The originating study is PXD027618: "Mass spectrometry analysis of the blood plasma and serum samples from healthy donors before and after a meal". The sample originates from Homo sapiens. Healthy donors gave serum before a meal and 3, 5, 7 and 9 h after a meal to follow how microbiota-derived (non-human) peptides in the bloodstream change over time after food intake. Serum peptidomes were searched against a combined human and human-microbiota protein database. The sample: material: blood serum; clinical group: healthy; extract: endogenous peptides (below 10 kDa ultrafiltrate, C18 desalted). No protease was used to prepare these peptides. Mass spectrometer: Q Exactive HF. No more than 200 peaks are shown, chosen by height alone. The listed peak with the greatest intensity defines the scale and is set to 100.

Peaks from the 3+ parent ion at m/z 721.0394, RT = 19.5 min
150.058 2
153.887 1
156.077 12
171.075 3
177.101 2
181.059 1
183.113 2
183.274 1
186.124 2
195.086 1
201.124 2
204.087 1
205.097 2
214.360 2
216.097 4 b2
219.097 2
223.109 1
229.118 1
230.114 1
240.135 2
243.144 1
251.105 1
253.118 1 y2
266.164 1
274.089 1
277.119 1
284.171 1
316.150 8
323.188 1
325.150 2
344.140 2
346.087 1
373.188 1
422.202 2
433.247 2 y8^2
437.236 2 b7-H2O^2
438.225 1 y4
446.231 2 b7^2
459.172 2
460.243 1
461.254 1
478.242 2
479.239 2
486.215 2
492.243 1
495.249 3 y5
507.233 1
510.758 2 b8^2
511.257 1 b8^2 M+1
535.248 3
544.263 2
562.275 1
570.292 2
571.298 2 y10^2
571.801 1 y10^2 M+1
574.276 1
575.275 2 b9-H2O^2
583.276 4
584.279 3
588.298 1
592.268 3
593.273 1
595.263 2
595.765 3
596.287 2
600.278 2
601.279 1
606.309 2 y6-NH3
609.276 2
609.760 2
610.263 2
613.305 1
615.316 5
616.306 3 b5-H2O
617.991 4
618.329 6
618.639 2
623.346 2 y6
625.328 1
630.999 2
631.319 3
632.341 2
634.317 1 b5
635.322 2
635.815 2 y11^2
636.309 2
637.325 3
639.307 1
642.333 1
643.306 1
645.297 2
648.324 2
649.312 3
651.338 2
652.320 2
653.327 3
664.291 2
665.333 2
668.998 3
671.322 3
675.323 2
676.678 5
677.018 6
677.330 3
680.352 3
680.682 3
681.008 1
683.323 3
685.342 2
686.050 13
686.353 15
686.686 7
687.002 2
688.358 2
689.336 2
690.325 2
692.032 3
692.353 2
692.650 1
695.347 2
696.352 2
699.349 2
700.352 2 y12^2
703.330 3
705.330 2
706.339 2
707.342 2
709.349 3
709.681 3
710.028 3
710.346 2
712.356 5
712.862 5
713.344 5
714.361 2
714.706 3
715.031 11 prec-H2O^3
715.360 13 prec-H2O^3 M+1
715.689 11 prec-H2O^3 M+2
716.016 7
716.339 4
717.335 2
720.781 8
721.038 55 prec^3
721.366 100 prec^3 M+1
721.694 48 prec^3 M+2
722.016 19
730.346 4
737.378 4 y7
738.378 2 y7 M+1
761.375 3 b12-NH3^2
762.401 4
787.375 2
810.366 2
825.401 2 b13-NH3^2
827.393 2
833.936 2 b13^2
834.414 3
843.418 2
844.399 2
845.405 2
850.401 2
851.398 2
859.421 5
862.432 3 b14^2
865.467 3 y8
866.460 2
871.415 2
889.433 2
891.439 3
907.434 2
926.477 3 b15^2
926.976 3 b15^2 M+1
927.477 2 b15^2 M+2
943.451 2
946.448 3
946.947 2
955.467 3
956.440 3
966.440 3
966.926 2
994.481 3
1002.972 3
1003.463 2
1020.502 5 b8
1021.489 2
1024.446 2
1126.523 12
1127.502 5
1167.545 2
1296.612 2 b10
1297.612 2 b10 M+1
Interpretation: SQVRYKEEFEKNKGKGFS (very likely, 90%)
Modified residues: none
Elemental formula: C96H149N27O30
Calculated mass: 2160.0964 Da
Error: +0.0 ppm
Bonds covered: 12 of 17
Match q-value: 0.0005
Source protein: LIM and SH3 domain protein 1 (LASP1, Q14847)
Neutral mass: 2160.096 Da